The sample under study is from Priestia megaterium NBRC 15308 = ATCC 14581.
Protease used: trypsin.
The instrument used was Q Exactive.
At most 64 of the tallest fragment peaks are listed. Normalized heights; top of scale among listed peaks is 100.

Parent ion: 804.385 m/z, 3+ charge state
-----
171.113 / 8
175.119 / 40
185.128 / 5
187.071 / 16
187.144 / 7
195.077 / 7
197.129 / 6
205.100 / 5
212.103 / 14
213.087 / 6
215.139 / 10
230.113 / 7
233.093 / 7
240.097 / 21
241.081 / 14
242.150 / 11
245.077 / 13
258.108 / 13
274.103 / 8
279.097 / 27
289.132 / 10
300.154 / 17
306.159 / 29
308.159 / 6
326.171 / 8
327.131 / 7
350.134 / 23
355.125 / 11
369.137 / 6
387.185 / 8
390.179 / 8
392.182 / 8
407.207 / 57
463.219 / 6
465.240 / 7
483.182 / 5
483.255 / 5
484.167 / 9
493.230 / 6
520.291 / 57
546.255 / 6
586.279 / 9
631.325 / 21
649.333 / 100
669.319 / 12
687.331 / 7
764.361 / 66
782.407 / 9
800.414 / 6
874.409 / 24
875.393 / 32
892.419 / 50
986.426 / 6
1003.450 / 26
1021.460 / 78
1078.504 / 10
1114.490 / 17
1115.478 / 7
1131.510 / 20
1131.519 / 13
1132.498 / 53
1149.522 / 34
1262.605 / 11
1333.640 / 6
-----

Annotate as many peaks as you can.
175.12 -> y1, 306.16 -> y2, 407.21 -> y3, 520.29 -> y4, 649.33 -> y5, 764.36 -> y6, 892.42 -> y7, 1021.46 -> y8, 1333.64 -> y11, 171.11 -> b2, 300.15 -> b3, 387.19 -> b4, 586.28 -> b6, 687.33 -> b7, 800.41 -> b8, 1078.50 -> b10, 289.13 -> y2-NH3, 390.18 -> y3-NH3, 631.33 -> y5-H2O, 874.41 -> y7-H2O, 875.39 -> y7-NH3, 1003.45 -> y8-H2O, 1131.51 -> y9-H2O, 669.32 -> b7-H2O, 782.41 -> b8-H2O, 185.13 -> int(AL), 187.07 -> int(GE), 187.14 -> int(TL-CO), 197.13 -> int(TL-H2O), 205.10 -> int(TM-CO), 212.10 -> int(QT-H2O), 215.14 -> int(TL), 230.11 -> int(QT), 233.09 -> int(TM), 240.10 -> int(QE-H2O), 242.15 -> int(LQ), 245.08 -> int(DE), 258.11 -> int(QE), 274.10 -> int(GES), 279.10 -> int(YD), 350.13 -> int(YDA), 392.18 -> int(LYD), 463.22 -> int(LYDA), 493.23 -> int(TLYD)

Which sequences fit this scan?
LGESAQTLYDALQEQDELTMR 0.99

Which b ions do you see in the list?
b2, b3, b4, b6, b7, b8 and b10.

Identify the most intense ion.
The peak at m/z 649.333 belongs to y5, i.e. the last 5 residues (ELTMR), charge 1+.

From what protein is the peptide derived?
Oligopeptidase F (pepF, A0A0B6AR47), residues 55 to 75.